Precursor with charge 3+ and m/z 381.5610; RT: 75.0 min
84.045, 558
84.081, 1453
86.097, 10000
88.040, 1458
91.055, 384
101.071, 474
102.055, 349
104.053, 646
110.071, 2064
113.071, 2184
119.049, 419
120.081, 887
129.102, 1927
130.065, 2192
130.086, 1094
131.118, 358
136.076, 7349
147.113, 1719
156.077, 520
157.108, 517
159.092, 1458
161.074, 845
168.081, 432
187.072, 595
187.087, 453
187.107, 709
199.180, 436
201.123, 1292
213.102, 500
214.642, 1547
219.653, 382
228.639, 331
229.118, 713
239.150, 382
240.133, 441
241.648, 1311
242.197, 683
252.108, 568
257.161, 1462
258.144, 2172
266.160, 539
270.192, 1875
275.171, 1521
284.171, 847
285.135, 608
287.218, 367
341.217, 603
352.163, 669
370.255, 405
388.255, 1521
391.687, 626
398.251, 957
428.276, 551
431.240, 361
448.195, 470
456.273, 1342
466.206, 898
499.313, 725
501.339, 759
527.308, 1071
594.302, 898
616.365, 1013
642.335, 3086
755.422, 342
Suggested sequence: RLWADLIQK [firm]
Molecular formula: C53H87N15O13
Calculated monoisotopic mass: 1141.6608 Da
Precursor mass error: +0.3 ppm
Matched intensity: 55%
Protein: methylmalonyl-CoA mutase (NEMVEDRAFT_v1g238314, A7RHJ6)
Residues: 322-330
Protein's organism: Nematostella vectensis
Measured neutral mass: 1141.661 Da
Residues whose order the peaks leave open: R1-L2
Marked peaks: 147.113 -> y(1) +K | 275.171 -> y(2) +Q | 388.255 -> y(3) +I | 501.339 -> y(4) +L | 616.365 -> y(5) +D | 270.192 -> b(2) +RL | 456.273 -> b(3) +W | 228.639 -> b(3)++ | 527.308 -> b(4) +A | 642.335 -> b(5) +D | 755.422 -> b(6) +L | 129.102 -> y(1)-H2O | 130.086 -> y(1)-NH3 | 257.161 -> y(2)-H2O | 258.144 -> y(2)-NH3 | 242.197 -> a(2) | 428.276 -> a(3) | 499.313 -> a(4) | 187.072 -> internal-AD | 201.123 -> internal-DL-CO | 229.118 -> internal-DL | 84.045 -> immonium Q-NH3 | 84.081 -> immonium K-NH3 | 86.097 -> immonium L/I | 88.040 -> immonium D | 101.071 -> immonium Q | 159.092 -> immonium W

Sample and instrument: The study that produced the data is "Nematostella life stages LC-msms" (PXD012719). Taxon: Nematostella vectensis. Protease: trypsin. Spectra were acquired by HCD fragmentation; the instrument was Q Exactive.